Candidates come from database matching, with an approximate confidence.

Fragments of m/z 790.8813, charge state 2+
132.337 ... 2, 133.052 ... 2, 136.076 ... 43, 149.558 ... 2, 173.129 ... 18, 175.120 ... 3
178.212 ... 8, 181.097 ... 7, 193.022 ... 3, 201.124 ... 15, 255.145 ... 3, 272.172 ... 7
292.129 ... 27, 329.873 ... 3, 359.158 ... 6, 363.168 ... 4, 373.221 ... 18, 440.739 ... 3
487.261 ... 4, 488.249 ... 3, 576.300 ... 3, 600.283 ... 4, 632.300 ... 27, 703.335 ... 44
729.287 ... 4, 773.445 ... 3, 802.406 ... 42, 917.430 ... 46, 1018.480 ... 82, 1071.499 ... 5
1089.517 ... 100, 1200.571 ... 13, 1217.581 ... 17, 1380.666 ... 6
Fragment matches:
* 175.120 = y1
* 272.172 = y2
* 373.221 = y3
* 488.249 = y4
* 632.300 = y6
* 703.335 = y7
* 802.406 = y8
* 917.430 = y9
* 1018.480 = y10
* 1089.517 = y11
* 1217.581 = y12
* 201.124 = b2
* 255.145 = y2-NH3
* 1071.499 = y11-H2O
* 1200.571 = y12-NH3
* 600.283 = y12-H2O 2+
* 173.129 = a2
* 292.129 = int YQ
* 363.168 = int YQA
* 136.076 = Imm-Y
Leading candidate: SLYQATDVAGSDTPR, 99%
Intensity explained: 90% | Cleavages seen: 12 of 14 | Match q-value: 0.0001 | From protein: Sodium/hydrogen exchanger (LOC113496817, A0A7E5VUP4) | Order not shown by the fragments: S1-L2, G10-S11

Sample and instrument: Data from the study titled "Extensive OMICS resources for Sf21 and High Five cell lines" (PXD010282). Species listed for the study: Spodoptera frugiperda and Trichoplusia ni. Conditions of this sample: strain: High Five; material: cells; extract: tryptic peptides, high pH reversed-phase prefractionated; method: MaxQuant Andromeda peak list, HCD FTMS. For digestion, trypsin was used. The peak lists were processed by MaxQuant, which moves fragments of known charge to their 1+ m/z.